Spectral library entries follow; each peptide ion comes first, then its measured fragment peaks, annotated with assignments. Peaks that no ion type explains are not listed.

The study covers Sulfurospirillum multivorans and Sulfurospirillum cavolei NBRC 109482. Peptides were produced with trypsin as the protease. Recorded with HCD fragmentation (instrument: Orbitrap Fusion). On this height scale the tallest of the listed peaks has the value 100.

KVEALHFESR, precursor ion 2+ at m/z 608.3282
110.071 14 [Imm-H]
120.081 10 [Imm-F]
175.119 15 [y1]
228.171 12 [b2]
262.151 40 [y2]
338.164 9 [y5++]
339.203 8 [b3-H2O]
357.213 13 [b3]
391.196 14 [y3]
485.741 16 [y8-H2O++]
494.746 23 [y8++]
513.340 8 [a5]
538.263 31 [y4]
541.335 11 [b5]
544.281 21 [y9++]
599.815 16 [prec-NH3++]
675.322 75 [y5]
678.394 10 [b6]
788.406 35 [y6]
859.443 40 [y7]
954.506 12 [b8]
970.478 8 [y8-H2O]
988.486 100 [y8]
1087.559 39 [y9]
Assignment confidence: 99%

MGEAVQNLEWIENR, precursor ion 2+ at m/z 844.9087
104.053 3 [Imm-M]
143.118 4 [AV-CO internal]
161.074 3 [a2]
171.113 4 [AV internal]
175.119 11 [y1]
187.072 9 [GE internal]
189.069 23 [b2]
201.087 14 [EA internal]
228.134 7 [VQ internal]
243.109 4 [QN internal]
258.109 44 [GEA internal]
272.135 4 [y2-NH3]
289.162 31 [y2]
290.117 4 [a3]
299.172 4 [AVQ internal]
318.112 44 [b3]
339.166 3 [NLE-H2O internal]
342.177 3 [VQN internal]
356.193 3 [QNL internal]
357.177 16 [NLE internal]
361.154 7 [a4]
371.139 4 [b4-H2O]
389.149 59 [b4]
400.194 2 [y3-H2O]
401.178 3 [y3-NH3]
418.205 42 [y3]
460.223 23 [a5]
470.207 5 [b5-H2O]
485.236 4 [QNLE internal]
488.218 14 [b5]
514.263 2 [y4-NH3]
531.289 34 [y4]
592.297 5 [y9-H2O++]
598.267 2 [b6-H2O]
599.251 3 [b6-NH3]
601.303 2 [y9++]
616.277 7 [b6]
700.342 3 [y5-NH3]
713.294 8 [b7-NH3]
717.369 63 [y5]
730.320 3 [b7]
826.378 4 [b8-NH3]
828.402 5 [y6-H2O]
836.402 2 [prec-NH3++]
955.420 3 [b9-NH3]
959.496 39 [y7]
972.446 3 [b9]
1056.513 8 [y8-NH3]
1073.539 75 [y8]
1183.587 10 [y9-H2O]
1184.573 29 [y9-NH3]
1201.597 100 [y9]
1283.641 3 [y10-NH3]
1300.667 35 [y10]
1354.679 2 [y11-NH3]
1371.704 13 [y11]
1557.768 2 [y13]
Assignment confidence: 99%

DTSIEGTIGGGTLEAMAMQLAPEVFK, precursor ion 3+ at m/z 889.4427
104.053 9 [Imm-M]
120.081 10 [Imm-F]
129.102 13 [y1-H2O]
130.086 6 [y1-NH3]
147.113 11 [y1]
169.097 3 [AP internal]
173.128 4 [SI-CO internal]
175.090 7 [AM-CO internal]
189.087 5 [a2]
199.071 4 [b2-H2O]
201.123 7 [SI internal]
203.085 8 [AM internal]
215.139 4 [TI internal]
217.082 6 [b2]
227.102 13 [PE internal]
242.150 3 [QL internal]
243.134 7 [IE internal]
260.106 12 [MQ internal]
274.122 11 [AMA internal]
286.103 26 [b3-H2O]
294.181 21 [y2]
304.114 8 [b3]
314.171 3 [LEA internal]
326.171 16 [PEV internal]
330.166 4 [SIE internal]
331.143 6 [AMQ internal]
373.190 5 [MQL internal]
389.203 4 [a4]
393.249 14 [y3]
397.209 6 [APEV internal]
399.187 18 [b4-H2O]
401.203 4 [IEGT internal]
417.198 7 [b4]
457.260 5 [y8-H2O++]
473.239 5 [PEVF internal]
522.293 5 [y4]
528.230 4 [b5-H2O]
546.240 11 [b5]
619.346 100 [y5]
672.373 3 [y6-H2O]
686.300 19 [b7-H2O]
690.383 64 [y6]
704.310 8 [b7]
799.383 18 [b8-H2O]
803.467 37 [y7]
817.394 8 [b8]
874.417 4 [b9]
913.512 4 [y8-H2O]
914.501 15 [y8-NH3]
931.526 22 [y8]
1062.566 32 [y9]
1071.498 5 [b12-H2O]
1089.514 7 [b12]
1133.603 26 [y10]
1184.577 4 [b13-H2O]
1264.644 12 [y11]
1335.682 12 [y12]
1384.661 4 [b15-H2O]
1402.669 5 [b15]
1464.721 5 [y13]
Assignment confidence: 99%

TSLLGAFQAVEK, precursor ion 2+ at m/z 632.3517
120.081 2 [Imm-F]
129.102 2 [y1-H2O]
130.086 1 [y1-NH3]
147.113 4 [y1]
161.092 9 [a2]
171.076 7 [b2-H2O]
171.113 3 [LG internal]
173.128 3 [SL-CO internal]
189.087 19 [b2]
199.181 11 [LL-CO internal]
201.123 3 [SL internal]
227.175 4 [LL internal]
242.150 1 [LGA internal]
258.145 4 [y2-H2O]
276.134 5 [FQ internal]
276.155 5 [y2]
284.160 60 [b3-H2O]
284.196 2 [LLG internal]
299.171 2 [QAV internal]
302.171 24 [b3]
314.207 1 [SLL internal]
347.171 5 [AFQ internal]
375.224 7 [y3]
387.260 3 [a4]
397.244 1 [b4-H2O]
404.193 2 [GAFQ internal]
415.255 3 [b4]
418.209 2 [AFQA internal]
446.240 2 [FQAV internal]
446.261 11 [y4]
454.266 2 [b5-H2O]
481.769 2 [y9++]
525.304 2 [b6-H2O]
556.309 2 [y5-H2O]
557.294 3 [y5-NH3]
574.321 6 [y5]
623.346 1 [prec-H2O++]
721.389 17 [y6]
792.426 14 [y7]
849.447 100 [y8]
962.531 42 [y9]
1075.615 10 [y10]
1162.646 1 [y11]
Assignment confidence: 99%

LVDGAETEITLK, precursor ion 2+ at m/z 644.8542
129.102 4 [y1-H2O]
130.086 2 [y1-NH3]
147.113 6 [y1]
185.165 100 [a2]
213.160 28 [b2]
244.093 7 [DGA internal]
260.197 3 [y2]
272.124 2 [VDG internal]
328.187 6 [b3]
343.161 1 [VDGA internal]
344.182 1 [TEI internal]
360.140 1 [ETE internal]
361.245 11 [y3]
373.135 3 [DGAE internal]
474.329 5 [y4]
603.372 2 [y5]
704.420 6 [y6]
833.463 4 [y7]
904.500 1 [y8]
961.522 4 [y9]
1076.549 8 [y10]
Assignment confidence: 99%

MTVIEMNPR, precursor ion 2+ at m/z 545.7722
173.128 9 [TV-CO internal]
175.119 6 [y1]
183.113 2 [TV-H2O internal]
185.165 27 [VI-CO internal]
201.123 7 [TV internal]
205.100 25 [a2]
213.160 9 [VI internal]
215.085 45 [b2-H2O]
215.139 3 [IE-CO internal]
233.095 25 [b2]
243.134 5 [IE internal]
255.145 11 [y2-NH3]
272.171 11 [y2]
314.153 35 [b3-H2O]
314.207 1 [TVI internal]
332.163 9 [b3]
342.202 2 [VIE internal]
369.188 4 [y3-NH3]
380.194 3 [y6++]
386.214 7 [y3]
417.253 2 [a4]
443.250 1 [TVIE internal]
445.247 1 [b4]
488.217 1 [IEMN internal]
517.255 34 [y4]
628.287 4 [y5-H2O]
646.298 82 [y5]
759.382 100 [y6]
858.450 67 [y7]
941.487 2 [y8-H2O]
959.498 25 [y8]
Assignment confidence: 99%